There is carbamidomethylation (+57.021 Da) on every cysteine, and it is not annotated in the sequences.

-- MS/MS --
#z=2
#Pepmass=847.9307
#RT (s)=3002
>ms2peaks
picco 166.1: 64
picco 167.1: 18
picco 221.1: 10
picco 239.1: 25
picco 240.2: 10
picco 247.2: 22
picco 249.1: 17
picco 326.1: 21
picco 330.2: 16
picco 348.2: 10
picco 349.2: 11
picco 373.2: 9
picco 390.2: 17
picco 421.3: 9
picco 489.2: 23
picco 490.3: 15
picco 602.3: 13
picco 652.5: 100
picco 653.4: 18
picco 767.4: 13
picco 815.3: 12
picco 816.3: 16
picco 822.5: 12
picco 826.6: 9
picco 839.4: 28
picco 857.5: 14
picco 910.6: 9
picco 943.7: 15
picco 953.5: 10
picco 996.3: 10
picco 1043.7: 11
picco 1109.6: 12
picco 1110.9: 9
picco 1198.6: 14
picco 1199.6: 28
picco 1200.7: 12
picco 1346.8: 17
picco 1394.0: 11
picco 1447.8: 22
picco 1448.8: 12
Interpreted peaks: 652.5 -> y6 | 239.1 -> b2 | 326.1 -> b3 | 653.4 -> y6 isotope | 767.4 -> y7 | 1109.6 -> y11 | 1043.7 -> b10 | 221.1 -> b2-18 | 953.5 -> y9 | 421.3 -> b4-18
Matches: {"THSIM[Oxidation]GVADDPGILPR": "fairly confident, 90%"}
Modifications: oxidation on M5; Chemical formula: C72H119N21O24S; Monoisotopic mass: 1693.8458 Da; Cleavages seen: 6 of 15; From protein: Kinesin heavy chain, putative (TGME49_273560, A0A125YU28); Protein positions: 153-168; Order taken from the database: T1-H2, I4-M5, G6-V7, A8-D9, P11-R16

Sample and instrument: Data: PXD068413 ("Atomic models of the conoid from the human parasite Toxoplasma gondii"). The biological source of the sample is Toxoplasma gondii. Protease used: trypsin. Instrument used: Orbitrap Eclipse. MS2 resolution: low (0.5 m/z tolerance).